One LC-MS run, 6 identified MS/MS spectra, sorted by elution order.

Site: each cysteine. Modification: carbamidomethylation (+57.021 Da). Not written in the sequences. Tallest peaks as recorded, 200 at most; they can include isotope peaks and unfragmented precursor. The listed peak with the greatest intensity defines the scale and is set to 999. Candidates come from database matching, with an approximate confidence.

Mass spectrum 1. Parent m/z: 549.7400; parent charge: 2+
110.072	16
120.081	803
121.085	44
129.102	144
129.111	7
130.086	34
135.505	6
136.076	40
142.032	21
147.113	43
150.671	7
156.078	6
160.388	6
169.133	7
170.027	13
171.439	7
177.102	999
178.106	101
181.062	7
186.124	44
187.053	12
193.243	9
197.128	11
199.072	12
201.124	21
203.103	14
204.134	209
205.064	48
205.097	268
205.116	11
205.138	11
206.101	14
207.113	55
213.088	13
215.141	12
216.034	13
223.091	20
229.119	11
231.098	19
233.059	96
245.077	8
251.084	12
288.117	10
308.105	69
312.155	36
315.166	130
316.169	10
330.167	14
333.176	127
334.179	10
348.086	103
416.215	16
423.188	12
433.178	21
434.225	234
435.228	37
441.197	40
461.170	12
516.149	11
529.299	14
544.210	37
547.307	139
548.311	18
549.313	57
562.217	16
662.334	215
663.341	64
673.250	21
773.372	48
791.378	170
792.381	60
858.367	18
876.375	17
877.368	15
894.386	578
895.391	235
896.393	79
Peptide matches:
* FCEDLTEGK (99%)
Error: -4.1 ppm
From protein: Geranylgeranyl pyrophosphate synthase (GGPS1, O95749)
Residues: 204-212
Species: Homo sapiens
Ions assigned:
120.08,imm. F
121.09,imm. F M+1
129.10,y1-18
130.09,y1-17
147.11,y1
186.12,y2-18
197.13,internal LT-18
201.12,internal DL-28
203.10,internal TE-28
204.13,y2
213.09,internal TE-18
215.14,internal LT
229.12,internal DL
231.10,internal TE
245.08,internal ED
288.12,internal TEG
308.11,b2
312.16,internal DLT-18
315.17,y3-18
316.17,y3-18 M+1
330.17,internal DLT
333.18,y3
334.18,y3 M+1
416.22,y4-18
434.23,y4
435.23,y4 M+1
529.30,y5-18
547.31,y5
548.31,y5 M+1
662.33,y6
663.34,y6 M+1
773.37,y7-18
791.38,y7
792.38,y7 M+1

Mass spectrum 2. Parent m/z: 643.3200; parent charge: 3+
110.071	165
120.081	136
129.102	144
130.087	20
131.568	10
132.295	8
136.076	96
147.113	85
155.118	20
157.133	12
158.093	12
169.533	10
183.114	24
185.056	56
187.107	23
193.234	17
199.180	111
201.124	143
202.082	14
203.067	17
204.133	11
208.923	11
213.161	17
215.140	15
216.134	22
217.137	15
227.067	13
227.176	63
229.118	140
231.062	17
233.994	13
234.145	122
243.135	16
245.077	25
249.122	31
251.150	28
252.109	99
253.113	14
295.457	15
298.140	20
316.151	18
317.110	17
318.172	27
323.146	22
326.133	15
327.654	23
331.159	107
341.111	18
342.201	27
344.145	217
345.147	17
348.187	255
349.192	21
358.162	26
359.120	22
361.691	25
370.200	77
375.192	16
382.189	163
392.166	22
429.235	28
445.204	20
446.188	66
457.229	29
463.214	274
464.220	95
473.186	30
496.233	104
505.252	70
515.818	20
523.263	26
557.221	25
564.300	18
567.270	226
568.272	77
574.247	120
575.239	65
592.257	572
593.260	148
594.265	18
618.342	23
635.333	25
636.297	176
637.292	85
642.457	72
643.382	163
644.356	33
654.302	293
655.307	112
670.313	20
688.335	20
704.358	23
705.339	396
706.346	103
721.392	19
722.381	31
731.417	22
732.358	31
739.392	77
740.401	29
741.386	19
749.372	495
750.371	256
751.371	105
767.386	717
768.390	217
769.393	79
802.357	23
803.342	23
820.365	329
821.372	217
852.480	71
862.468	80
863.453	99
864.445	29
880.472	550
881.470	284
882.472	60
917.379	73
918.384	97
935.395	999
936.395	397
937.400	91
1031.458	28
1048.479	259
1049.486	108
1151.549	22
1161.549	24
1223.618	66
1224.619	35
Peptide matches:
* MLHNASLLIDDIEDNSK (99%)
Error: +1.3 ppm
From protein: Geranylgeranyl pyrophosphate synthase (GGPS1, O95749)
Residues: 55-71
Species: Homo sapiens
Ions assigned:
110.07,imm. H
129.10,y1-18
130.09,y1-17
147.11,y1
183.11,internal SL-18
199.18,internal LL-28
201.12,internal SL
202.08,internal NS
203.07,internal DD-28
215.14,internal IE-28
216.13,y2-18
227.07,internal ED-18
227.18,internal LL
229.12,internal ID
231.06,internal DD
234.15,y2
243.14,internal IE
245.08,internal ED
251.15,internal LH
252.11,internal HN
253.11,internal HN M+1
317.11,internal DNS
323.15,internal HNA
327.65,b6^2
331.16,y3-17
341.11,internal EDN-18
342.20,internal LID
344.15,internal IDD
345.15,internal IDD M+1
348.19,y3
349.19,y3 M+1
358.16,internal DIE
359.12,internal EDN
375.19,b7-18^2
382.19,b3
445.20,y4-18
446.19,y4-17
457.23,internal LIDD
463.21,y4
464.22,y4 M+1
473.19,internal DDIE
496.23,b4
567.27,b5
568.27,b5 M+1
574.25,y5-18
592.26,y5
593.26,y5 M+1
594.27,y5 M+2
636.30,b6-18
654.30,b6
655.31,b6 M+1
705.34,y6
706.35,y6 M+1
739.39,a7
740.40,a7 M+1
749.37,b7-18
750.37,b7-18 M+1
751.37,b7-18 M+2
767.39,b7
768.39,b7 M+1
769.39,b7 M+2
802.36,y7-18
803.34,y7-17
820.37,y7
821.37,y7 M+1
852.48,a8
862.47,b8-18
880.47,b8
881.47,b8 M+1
882.47,b8 M+2
917.38,y8-18
935.40,y8
936.40,y8 M+1
937.40,y8 M+2
1031.46,y9-17
1048.48,y9
1049.49,y9 M+1
1223.62,b11
1224.62,b11 M+1

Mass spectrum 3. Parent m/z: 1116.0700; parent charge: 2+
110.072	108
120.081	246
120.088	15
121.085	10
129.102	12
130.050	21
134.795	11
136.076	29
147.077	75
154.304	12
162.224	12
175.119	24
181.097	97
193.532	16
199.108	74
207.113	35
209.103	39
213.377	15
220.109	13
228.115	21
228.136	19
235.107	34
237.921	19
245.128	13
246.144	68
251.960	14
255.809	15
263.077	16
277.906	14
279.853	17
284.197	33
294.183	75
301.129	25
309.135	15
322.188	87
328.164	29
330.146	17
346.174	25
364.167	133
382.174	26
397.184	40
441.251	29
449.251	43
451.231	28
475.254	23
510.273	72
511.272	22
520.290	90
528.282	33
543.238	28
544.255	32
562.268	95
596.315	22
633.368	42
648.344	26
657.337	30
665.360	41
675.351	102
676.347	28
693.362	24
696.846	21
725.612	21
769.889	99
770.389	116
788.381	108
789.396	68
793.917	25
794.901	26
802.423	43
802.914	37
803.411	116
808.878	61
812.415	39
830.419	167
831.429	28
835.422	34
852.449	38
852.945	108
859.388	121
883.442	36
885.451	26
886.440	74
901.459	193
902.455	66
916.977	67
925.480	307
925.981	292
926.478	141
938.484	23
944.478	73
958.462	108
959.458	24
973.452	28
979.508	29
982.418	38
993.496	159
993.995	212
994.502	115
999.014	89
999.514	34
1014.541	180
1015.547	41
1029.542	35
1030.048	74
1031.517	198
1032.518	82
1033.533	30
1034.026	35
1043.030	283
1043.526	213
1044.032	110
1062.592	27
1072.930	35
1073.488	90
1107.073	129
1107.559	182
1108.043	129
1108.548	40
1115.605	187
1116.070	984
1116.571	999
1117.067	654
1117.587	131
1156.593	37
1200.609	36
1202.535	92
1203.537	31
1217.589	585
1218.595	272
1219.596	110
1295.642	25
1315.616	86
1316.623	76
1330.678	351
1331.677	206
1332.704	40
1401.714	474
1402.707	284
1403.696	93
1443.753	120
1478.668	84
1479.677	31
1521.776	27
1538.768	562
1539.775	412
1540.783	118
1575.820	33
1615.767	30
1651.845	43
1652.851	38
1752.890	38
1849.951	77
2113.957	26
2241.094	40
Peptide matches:
* FSFPTIHAIWSRPESTQVQ (99%)
Error: +3.7 ppm
From protein: Geranylgeranyl pyrophosphate synthase (GGPS1, O95749)
Residues: 213-231
Species: Homo sapiens
Ions assigned:
110.07,imm. H
120.08,imm. F
121.09,imm. F M+1
130.05,y1-17
147.08,y1
181.10,internal PT-18
199.11,internal PT
207.11,a2
209.10,internal HA
228.14,y2-18
235.11,b2
245.13,internal FP
246.14,y2
322.19,internal IHA
328.16,internal FPT-18
346.17,internal FPT
364.17,b3-18
382.17,b3
449.25,internal PTIH
475.25,y4
520.29,internal PTIHA
543.24,internal PESTQ
562.27,b5-18
633.37,internal PTIHAI
665.36,a6
675.35,b6-18
693.36,b6
769.89,y13^2
770.39,y13^2 M+1
788.38,y7
802.42,a7
812.42,b7-18
830.42,b7
831.43,b7 M+1
835.42,b14^2
883.44,b8-18
901.46,b8
902.46,b8 M+1
916.98,y16-17^2
925.48,y16^2
925.98,y16^2 M+1
926.48,y16^2 M+2
944.48,y8
993.50,b17^2
994.00,b17^2 M+1
994.50,b17^2 M+2
999.01,y17^2
999.51,y17^2 M+1
1014.54,b9
1015.55,b9 M+1
1031.52,y9
1032.52,y9 M+1
1043.03,b18^2
1043.53,b18^2 M+1
1044.03,b18^2 M+2
1107.07,p-18^2
1107.56,p-17^2
1116.07,p^2
1116.57,p^2 M+1
1117.07,p^2 M+2
1200.61,b10
1217.59,y10
1218.60,y10 M+1
1219.60,y10 M+2
1330.68,y11
1331.68,y11 M+1
1401.71,y12
1402.71,y12 M+1
1443.75,b12
1538.77,y13
1539.78,y13 M+1
1540.78,y13 M+2
1651.85,y14
1652.85,y14 M+1
1752.89,y15
1849.95,y16

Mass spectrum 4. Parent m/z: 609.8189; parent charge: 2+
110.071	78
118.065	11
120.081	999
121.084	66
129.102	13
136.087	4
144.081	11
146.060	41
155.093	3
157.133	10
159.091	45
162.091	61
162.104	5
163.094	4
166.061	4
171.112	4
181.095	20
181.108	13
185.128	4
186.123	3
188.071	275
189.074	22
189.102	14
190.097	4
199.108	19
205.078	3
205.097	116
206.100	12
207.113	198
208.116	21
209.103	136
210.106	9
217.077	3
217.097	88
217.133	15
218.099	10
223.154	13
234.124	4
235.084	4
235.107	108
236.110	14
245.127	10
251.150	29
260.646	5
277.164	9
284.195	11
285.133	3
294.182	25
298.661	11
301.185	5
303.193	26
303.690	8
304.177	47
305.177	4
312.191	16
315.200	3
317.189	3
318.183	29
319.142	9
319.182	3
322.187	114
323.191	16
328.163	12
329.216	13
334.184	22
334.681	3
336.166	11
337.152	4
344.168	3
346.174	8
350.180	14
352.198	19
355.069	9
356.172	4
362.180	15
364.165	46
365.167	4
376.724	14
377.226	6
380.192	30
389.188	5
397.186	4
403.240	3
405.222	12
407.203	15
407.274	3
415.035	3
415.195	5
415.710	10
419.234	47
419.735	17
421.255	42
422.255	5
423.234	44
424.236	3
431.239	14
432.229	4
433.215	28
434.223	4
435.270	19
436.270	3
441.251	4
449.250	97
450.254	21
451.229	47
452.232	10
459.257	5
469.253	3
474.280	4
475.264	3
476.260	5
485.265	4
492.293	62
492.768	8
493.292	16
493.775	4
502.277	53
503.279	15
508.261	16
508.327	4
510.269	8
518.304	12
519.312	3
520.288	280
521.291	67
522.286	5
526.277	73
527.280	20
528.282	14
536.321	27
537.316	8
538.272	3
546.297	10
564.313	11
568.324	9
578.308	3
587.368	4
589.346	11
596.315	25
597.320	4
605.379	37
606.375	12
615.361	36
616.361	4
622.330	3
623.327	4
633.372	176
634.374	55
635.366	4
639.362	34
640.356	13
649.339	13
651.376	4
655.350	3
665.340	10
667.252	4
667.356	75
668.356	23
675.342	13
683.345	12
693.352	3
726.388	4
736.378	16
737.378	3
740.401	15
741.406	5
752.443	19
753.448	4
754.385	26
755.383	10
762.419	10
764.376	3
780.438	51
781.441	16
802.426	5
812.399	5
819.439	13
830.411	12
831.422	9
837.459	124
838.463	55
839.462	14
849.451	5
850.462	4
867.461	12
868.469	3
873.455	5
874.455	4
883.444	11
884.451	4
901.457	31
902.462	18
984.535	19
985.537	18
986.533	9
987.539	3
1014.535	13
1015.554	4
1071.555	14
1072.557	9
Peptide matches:
* FSFPTIHAIW (99%)
Error: -0.1 ppm
From protein: Geranylgeranyl pyrophosphate synthase (GGPS1, O95749)
Residues: 213-222
Species: Homo sapiens
Ions assigned:
110.07,imm. H
120.08,imm. F
121.08,imm. F M+1
157.13,internal AI-28
159.09,imm. W
171.11,internal PT-28
181.11,internal HA-28
185.13,internal AI
199.11,internal PT
205.10,y1
206.10,y1 M+1
207.11,a2
208.12,a2 M+1
209.10,internal HA
210.11,internal HA M+1
217.10,b2-18
217.13,internal FP-28
218.10,b2-18 M+1
223.15,internal IH-28
235.11,b2
236.11,b2 M+1
245.13,internal FP
251.15,internal IH
294.18,internal PTI-18
312.19,internal PTI
318.18,y2
319.18,y2 M+1
322.19,internal IHA
323.19,internal IHA M+1
328.16,internal FPT-18
334.18,internal TIH-18
346.17,internal FPT
352.20,internal TIH
364.17,b3-18
365.17,b3-18 M+1
415.71,b7^2
419.23,y7^2
419.74,y7^2 M+1
423.23,internal TIHA
424.24,internal TIHA M+1
435.27,internal IHAI
436.27,internal IHAI M+1
449.25,internal PTIH
450.25,internal PTIH M+1
451.23,b8^2
459.26,internal FPTI
492.77,y8^2
520.29,internal PTIHA
521.29,internal PTIHA M+1
526.28,y4
527.28,y4 M+1
528.28,y4 M+2
633.37,internal PTIHAI
634.37,internal PTIHAI M+1
639.36,y5
675.34,b6-18
693.35,b6
740.40,y6
741.41,y6 M+1
802.43,a7
812.40,b7-18
819.44,y7-18
830.41,b7
837.46,y7
838.46,y7 M+1
839.46,y7 M+2
873.46,a8
874.46,a8 M+1
883.44,b8-18
884.45,b8-18 M+1
901.46,b8
902.46,b8 M+1
984.54,y8
985.54,y8 M+1
986.53,y8 M+2
987.54,y8 M+3
1014.54,b9
1071.56,y9
1072.56,y9 M+1

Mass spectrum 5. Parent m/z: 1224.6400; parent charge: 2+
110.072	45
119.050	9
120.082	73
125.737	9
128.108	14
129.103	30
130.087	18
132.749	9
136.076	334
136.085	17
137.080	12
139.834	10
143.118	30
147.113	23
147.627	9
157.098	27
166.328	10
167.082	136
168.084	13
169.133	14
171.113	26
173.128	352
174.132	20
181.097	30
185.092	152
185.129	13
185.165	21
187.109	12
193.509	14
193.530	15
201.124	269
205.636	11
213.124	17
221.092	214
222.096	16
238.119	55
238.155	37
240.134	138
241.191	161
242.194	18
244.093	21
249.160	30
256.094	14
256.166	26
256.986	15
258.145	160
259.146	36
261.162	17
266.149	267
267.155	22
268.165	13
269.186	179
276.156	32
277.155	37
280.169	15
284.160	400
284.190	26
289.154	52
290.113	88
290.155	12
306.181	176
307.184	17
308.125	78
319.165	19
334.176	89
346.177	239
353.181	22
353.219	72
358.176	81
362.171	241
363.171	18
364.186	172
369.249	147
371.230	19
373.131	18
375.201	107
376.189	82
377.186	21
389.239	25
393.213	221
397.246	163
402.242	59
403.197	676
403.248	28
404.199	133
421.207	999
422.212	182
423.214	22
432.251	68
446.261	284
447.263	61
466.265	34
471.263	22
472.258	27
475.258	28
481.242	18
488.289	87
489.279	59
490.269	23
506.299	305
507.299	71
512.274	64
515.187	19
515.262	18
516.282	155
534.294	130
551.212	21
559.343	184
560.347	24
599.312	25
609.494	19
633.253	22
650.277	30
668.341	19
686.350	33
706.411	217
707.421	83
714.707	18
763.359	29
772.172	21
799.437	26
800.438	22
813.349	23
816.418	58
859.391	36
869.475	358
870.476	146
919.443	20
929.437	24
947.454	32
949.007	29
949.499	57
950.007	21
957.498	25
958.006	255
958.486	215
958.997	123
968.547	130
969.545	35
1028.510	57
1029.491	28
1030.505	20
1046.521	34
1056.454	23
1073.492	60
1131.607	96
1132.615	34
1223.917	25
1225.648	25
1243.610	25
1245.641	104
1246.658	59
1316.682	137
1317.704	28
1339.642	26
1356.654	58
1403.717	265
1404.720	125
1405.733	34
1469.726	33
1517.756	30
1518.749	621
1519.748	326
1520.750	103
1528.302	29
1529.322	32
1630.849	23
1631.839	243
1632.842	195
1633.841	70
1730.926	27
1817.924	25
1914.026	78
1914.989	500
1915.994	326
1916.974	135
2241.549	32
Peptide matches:
* SIYGIPSVIN[Deamidated]SANYVYFLGLEK (99%)
Error: +1.2 ppm
From protein: Geranylgeranyl pyrophosphate synthase (GGPS1, O95749)
Residues: 81-102
Species: Homo sapiens
Ions assigned:
120.08,imm. F
129.10,y1-18
130.09,y1-17
136.08,imm. Y
137.08,imm. Y M+1
143.12,internal GI-28
147.11,y1
157.10,internal PS-28
167.08,internal PS-18
168.08,internal PS-18 M+1
171.11,internal GI
173.13,a2
174.13,a2 M+1
185.09,internal PS
187.11,internal SV
201.12,b2
221.09,internal YG
222.10,internal YG M+1
249.16,internal IY-28
258.15,y2-18
259.15,y2-18 M+1
261.16,internal FL
266.15,internal PSV-18
267.16,internal PSV-18 M+1
268.17,internal GIP
276.16,y2
277.16,internal IY
284.16,internal PSV
334.18,internal IYG
346.18,b3-18
364.19,b3
371.23,y3-18
389.24,y3
393.21,a4
397.25,internal IPSV
403.20,b4-18
404.20,b4-18 M+1
421.21,b4
422.21,b4 M+1
423.21,b4 M+2
446.26,y4
447.26,internal IYGI
481.24,internal YFLG
506.30,a5
507.30,a5 M+1
512.27,internal PSVIN[Deamidated]
516.28,b5-18
534.29,b5
559.34,y5
560.35,y5 M+1
706.41,y6
707.42,y6 M+1
799.44,b8-18
800.44,b8-18 M+1
816.42,y14^2
869.48,y7
870.48,y7 M+1
958.01,y17^2
968.55,y8
969.55,y8 M+1
1131.61,y9
1132.62,y9 M+1
1245.64,y10
1316.68,y11
1403.72,y12
1404.72,y12 M+1
1405.73,y12 M+2
1518.75,y13
1519.75,y13 M+1
1520.75,y13 M+2
1631.84,y14
1632.84,y14 M+1
1633.84,y14 M+2
1817.92,y16
1914.99,y17
1915.99,y17 M+1

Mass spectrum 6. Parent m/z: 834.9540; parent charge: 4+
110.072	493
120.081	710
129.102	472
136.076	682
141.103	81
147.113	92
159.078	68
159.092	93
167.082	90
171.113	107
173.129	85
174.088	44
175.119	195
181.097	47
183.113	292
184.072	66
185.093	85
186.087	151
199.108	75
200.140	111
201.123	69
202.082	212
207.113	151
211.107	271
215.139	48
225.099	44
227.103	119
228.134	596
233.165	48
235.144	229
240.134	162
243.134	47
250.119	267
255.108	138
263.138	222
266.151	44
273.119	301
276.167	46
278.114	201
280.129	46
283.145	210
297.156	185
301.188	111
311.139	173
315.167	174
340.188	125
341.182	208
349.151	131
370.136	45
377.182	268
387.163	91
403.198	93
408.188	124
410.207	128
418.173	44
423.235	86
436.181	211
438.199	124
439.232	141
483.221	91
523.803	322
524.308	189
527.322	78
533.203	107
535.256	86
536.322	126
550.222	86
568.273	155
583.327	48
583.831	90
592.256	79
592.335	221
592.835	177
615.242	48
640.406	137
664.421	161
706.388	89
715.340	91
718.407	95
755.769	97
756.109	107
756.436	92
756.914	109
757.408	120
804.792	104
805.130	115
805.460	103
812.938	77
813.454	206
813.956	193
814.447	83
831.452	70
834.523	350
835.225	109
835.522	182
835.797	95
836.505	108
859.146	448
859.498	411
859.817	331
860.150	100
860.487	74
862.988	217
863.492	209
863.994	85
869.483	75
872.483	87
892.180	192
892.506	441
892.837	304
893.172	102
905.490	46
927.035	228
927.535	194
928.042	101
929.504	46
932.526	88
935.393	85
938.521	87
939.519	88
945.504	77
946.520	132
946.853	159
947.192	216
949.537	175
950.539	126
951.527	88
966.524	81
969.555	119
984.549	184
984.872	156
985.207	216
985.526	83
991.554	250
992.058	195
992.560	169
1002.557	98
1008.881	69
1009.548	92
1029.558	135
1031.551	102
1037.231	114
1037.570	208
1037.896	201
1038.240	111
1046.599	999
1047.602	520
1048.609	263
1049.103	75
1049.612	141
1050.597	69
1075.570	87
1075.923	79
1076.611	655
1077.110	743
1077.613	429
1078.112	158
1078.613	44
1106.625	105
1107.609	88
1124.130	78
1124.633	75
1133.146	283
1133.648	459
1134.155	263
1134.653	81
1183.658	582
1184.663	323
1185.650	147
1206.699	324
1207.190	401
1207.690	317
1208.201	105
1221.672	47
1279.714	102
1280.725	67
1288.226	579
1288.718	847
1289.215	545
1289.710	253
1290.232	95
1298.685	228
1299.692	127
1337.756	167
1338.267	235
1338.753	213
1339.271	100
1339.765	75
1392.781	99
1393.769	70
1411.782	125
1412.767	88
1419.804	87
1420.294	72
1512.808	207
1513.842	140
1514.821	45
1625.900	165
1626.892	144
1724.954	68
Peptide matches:
* INSANYVYFLGLEKVLTLDHPDAVKLFTR (99%)
Error: -1.5 ppm
From protein: Geranylgeranyl pyrophosphate synthase (GGPS1, O95749)
Residues: 89-117
Species: Homo sapiens
Ions assigned:
110.07,imm. H
120.08,imm. F
136.08,imm. Y
171.11,internal LG
174.09,internal NS-28
175.12,y1
184.07,internal NS-18
186.09,internal AN
200.14,a2
202.08,internal NS
211.11,b2-17
215.14,internal LT
228.13,b2
235.14,internal YV-28
243.13,internal LE
250.12,internal NY-28
255.11,internal NSA-18
263.14,internal YV
273.12,internal NSA
276.17,y2
278.11,internal NY
283.15,internal YF-28
297.16,b3-18
311.14,internal YF
315.17,b3
349.15,internal ANY
377.18,internal NYV
387.16,internal NSAN
410.21,internal VYF
423.24,y3
436.18,internal SANY
483.22,b5-17
523.80,y9^2
524.31,y9^2 M+1
536.32,y4
583.33,y10-18^2
592.34,y10^2
592.84,y10^2 M+1
664.42,y5
706.39,y12^2
755.77,y20^3
756.11,y20^3 M+1
756.91,y13^2
804.79,y21^3
805.13,y21^3 M+1
805.46,y21^3 M+2
813.45,y14^2
813.96,y14^2 M+1
859.15,y22^3
862.99,y15^2
863.49,y15^2 M+1
863.99,y15^2 M+2
892.18,y23^3
927.04,y16^2
927.54,y16^2 M+1
928.04,y16^2 M+2
932.53,y8-17
946.52,y24^3
946.85,y24^3 M+1
947.19,y24^3 M+2
949.54,y8
950.54,y8 M+1
984.55,y25^3
991.55,y17^2
992.06,y17^2 M+1
992.56,y17^2 M+2
1037.23,y27^3
1037.57,y27^3 M+1
1037.90,y27^3 M+2
1046.60,y9
1047.60,y9 M+1
1048.61,y9 M+2
1049.61,y9 M+3
1076.61,y19^2
1077.11,y19^2 M+1
1077.61,y19^2 M+2
1078.11,y19^2 M+3
1133.15,y20^2
1133.65,y20^2 M+1
1134.16,y20^2 M+2
1134.65,y20^2 M+3
1183.66,y10
1184.66,y10 M+1
1206.70,y21^2
1207.19,y21^2 M+1
1207.69,y21^2 M+2
1208.20,y21^2 M+3
1279.71,y22-17^2
1288.23,y22^2
1288.72,y22^2 M+1
1289.22,y22^2 M+2
1289.71,y22^2 M+3
1298.69,y11
1299.69,y11 M+1
1337.76,y23^2
1338.27,y23^2 M+1
1411.78,y12
1512.81,y13
1625.90,y14
1626.89,y14 M+1
1724.95,y15

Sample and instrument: Taxon: Homo sapiens. Frag. method: HCD.